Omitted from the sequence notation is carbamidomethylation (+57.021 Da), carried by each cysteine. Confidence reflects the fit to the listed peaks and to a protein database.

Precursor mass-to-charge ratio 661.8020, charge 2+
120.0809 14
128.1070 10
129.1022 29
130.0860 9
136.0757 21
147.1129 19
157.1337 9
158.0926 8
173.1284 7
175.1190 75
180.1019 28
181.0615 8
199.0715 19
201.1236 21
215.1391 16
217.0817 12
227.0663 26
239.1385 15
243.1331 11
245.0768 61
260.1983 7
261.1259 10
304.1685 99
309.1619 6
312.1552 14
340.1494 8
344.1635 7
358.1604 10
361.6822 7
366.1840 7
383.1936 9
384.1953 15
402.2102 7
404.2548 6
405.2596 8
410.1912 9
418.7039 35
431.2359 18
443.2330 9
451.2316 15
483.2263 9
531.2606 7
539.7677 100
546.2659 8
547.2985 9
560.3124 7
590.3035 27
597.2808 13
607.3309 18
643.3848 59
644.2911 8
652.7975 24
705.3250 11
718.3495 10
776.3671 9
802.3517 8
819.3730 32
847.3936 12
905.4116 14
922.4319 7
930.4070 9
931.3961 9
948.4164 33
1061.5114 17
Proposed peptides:
#1 EDIENDFRER: 98%
Modifications: none; Formula: C54H83N17O22; Theoretical neutral mass: 1321.5899 Da; Precursor error: -0.3 ppm; Bond coverage: 7 of 9; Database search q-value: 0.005; Species: Treponema denticola; Order not fixed by the main ion series: F7-E9
Identified fragments:
120.0809 14 imm(F)
128.1070 10 unknown
129.1022 29 unknown
130.0860 9 unknown
136.0757 21 unknown
147.1129 19 unknown
157.1337 9 unknown
158.0926 8 y(1)-NH3+
173.1284 7 unknown
175.1190 75 y(1)+
180.1019 28 unknown
181.0615 8 unknown
199.0715 19 unknown
201.1236 21 unknown
215.1391 16 internal-IE-CO
217.0817 12 a(2)+
227.0663 26 b(2)-H2O+
239.1385 15 unknown
243.1331 11 internal-IE
245.0768 61 b(2)+
260.1983 7 unknown
261.1259 10 unknown
304.1685 99 unknown
309.1619 6 unknown
312.1552 14 unknown
340.1494 8 b(3)-H2O+
344.1635 7 unknown
358.1604 10 b(3)+
361.6822 7 y(5)++
366.1840 7 unknown
383.1936 9 unknown
384.1953 15 unknown
402.2102 7 unknown
404.2548 6 unknown
405.2596 8 unknown
410.1912 9 y(6)-NH3++
418.7039 35 y(6)++
431.2359 18 unknown
443.2330 9 y(3)-NH3+
451.2316 15 unknown
483.2263 9 y(7)++
531.2606 7 unknown
539.7677 100 y(8)++
546.2659 8 unknown
547.2985 9 unknown
560.3124 7 unknown
590.3035 27 y(4)-NH3+
597.2808 13 y(9)++
607.3309 18 y(4)+
643.3848 59 unknown
644.2911 8 unknown
652.7975 24 precursor-H2O++
705.3250 11 y(5)-NH3+
718.3495 10 unknown
776.3671 9 unknown
802.3517 8 unknown
819.3730 32 y(6)-NH3+
847.3936 12 unknown
905.4116 14 unknown
922.4319 7 unknown
930.4070 9 unknown
931.3961 9 unknown
948.4164 33 y(7)-NH3+
1061.5114 17 unknown

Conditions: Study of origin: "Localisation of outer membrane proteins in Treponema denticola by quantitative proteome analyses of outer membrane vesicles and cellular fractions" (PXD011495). The sample comes from Treponema denticola ATCC 35405. Label-free proteomics of Treponema denticola outer membrane vesicles and cellular fractions to localise outer membrane proteins and lipoproteins. Whole cell samples are compared with other fractions across replicates. Proteins were subjected to digestion with trypsin. The instrument was Q Exactive.